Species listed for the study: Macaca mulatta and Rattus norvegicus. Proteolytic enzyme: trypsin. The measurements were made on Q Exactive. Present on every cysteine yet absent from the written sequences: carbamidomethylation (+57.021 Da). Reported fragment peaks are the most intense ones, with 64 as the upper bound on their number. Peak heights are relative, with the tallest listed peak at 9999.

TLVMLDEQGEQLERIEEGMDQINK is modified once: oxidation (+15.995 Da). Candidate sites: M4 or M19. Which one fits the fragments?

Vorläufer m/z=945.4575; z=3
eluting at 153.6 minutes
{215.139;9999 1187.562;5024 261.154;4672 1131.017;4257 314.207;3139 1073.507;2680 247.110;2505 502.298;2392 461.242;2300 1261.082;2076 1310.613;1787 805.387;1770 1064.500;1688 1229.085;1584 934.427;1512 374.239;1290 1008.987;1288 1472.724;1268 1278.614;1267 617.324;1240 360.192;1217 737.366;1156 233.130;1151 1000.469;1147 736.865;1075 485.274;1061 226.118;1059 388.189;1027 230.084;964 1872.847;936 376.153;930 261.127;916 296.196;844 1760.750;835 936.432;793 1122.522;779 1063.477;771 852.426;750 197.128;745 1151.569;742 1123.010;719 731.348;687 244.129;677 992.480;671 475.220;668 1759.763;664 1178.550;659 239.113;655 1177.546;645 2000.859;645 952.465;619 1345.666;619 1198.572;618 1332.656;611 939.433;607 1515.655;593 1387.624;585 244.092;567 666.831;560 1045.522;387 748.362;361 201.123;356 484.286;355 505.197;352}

The ion evidence from y18^2 at 1073.507, y19^2 at 1131.017 and y20^2 at 1187.562 matches a modified M4 and not a modification on M19. Result: site M4, TLVM[Oxidation]LDEQGEQLERIEEGMDQINK.

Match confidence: 99%
Fragment ions: 261.15 [y2], 374.24 [y3], 502.30 [y4], 617.32 [y5], 748.36 [y6], 805.39 [y7], 934.43 [y8], 1063.48 [y9], 1332.66 [y11], 666.83 [y11^2], 731.35 [y12^2], 1008.99 [y17^2], 1073.51 [y18^2], 1131.02 [y19^2], 1187.56 [y20^2], 1261.08 [y21^2], 1310.61 [y22^2], 215.14 [b2], 314.21 [b3], 461.24 [b4], 244.13 [y2-NH3], 484.29 [y4-H2O], 485.27 [y4-NH3], 1000.47 [y17-NH3^2], 1064.50 [y18-H2O^2], 1178.55 [y20-H2O^2], 1229.09 [y21-CH4SO^2], 1278.61 [y22-CH4SO^2], 197.13 [b2-H2O], 296.20 [b3-H2O], 233.13 [int M[Oxidation]L-CO], 244.09 [int DQ], 247.11 [int VM[Oxidation]], 261.13 [int M[Oxidation]L], 360.19 [int LVM[Oxidation]], 376.15 [int M[Oxidation]LD], 475.22 [int VM[Oxidation]LD], 505.20 [int M[Oxidation]LDE]